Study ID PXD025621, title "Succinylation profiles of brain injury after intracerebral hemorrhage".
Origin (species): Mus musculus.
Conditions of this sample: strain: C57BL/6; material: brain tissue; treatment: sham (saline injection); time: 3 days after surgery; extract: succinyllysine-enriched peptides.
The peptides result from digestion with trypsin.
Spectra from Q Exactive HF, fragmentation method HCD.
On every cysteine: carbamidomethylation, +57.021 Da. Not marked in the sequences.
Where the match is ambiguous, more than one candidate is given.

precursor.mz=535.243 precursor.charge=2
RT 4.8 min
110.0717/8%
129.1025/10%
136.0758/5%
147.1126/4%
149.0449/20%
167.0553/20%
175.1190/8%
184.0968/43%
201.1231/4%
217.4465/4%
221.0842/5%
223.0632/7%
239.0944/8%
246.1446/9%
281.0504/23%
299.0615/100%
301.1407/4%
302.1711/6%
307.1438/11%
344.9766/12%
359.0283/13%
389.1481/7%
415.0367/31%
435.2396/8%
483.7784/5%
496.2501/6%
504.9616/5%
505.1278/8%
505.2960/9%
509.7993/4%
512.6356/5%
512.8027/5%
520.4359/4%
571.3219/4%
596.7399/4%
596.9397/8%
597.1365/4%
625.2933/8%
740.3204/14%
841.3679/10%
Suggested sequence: K(succ)TDEGTYR - 90%
PTMs: succinylation on K1
Chemical formula: C44H68N12O19
Theoretical neutral mass: 1068.4724 Da
Bond coverage: 5 of 7
Protein match: Neural cell adhesion molecule 1 (Ncam1, P13595)
Position in protein: 181-188
Neutral mass: 1068.471 Da
Labelled peaks: 740.3204 is y6; 841.3679 is y7; 175.1190 is y1; 625.2933 is y5; 302.1711 is a2; 496.2501 is y4; 136.0758 is Y immonium; 201.1231 is a1